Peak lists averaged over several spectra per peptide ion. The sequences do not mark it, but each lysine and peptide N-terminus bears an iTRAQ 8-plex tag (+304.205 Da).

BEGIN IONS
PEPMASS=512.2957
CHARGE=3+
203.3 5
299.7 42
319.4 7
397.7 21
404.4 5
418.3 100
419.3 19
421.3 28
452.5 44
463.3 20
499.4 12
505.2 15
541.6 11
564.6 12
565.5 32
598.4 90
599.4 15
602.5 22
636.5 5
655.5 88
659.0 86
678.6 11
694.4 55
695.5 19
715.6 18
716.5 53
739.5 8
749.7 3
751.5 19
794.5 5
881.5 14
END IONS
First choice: IFEGEGFK 99%
Elemental formula: C58[13C]14H111N15[15N]2O19 | Calculated mass: 1533.8653 Da | Intensity explained: 57% | Source protein: 2,3-bisphosphoglycerate-independent phosphoglycerate mutase 1 (PGM1, O04499) | Residues: 109-116 | Organism: Arabidopsis thaliana | Stretches of unproven order: F7-K8
Peak annotations:
299.7 → y2++
418.3 → b1
419.3 → b1 M+1
421.3 → y5++
565.5 → b2
598.4 → y2
599.4 → y2 M+1
655.5 → y3
694.4 → b3
695.5 → b3 M+1
751.5 → b4

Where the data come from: Organism of origin: Arabidopsis thaliana. Which fragmentation method? CID. Fragment tolerance: 0.5 m/z.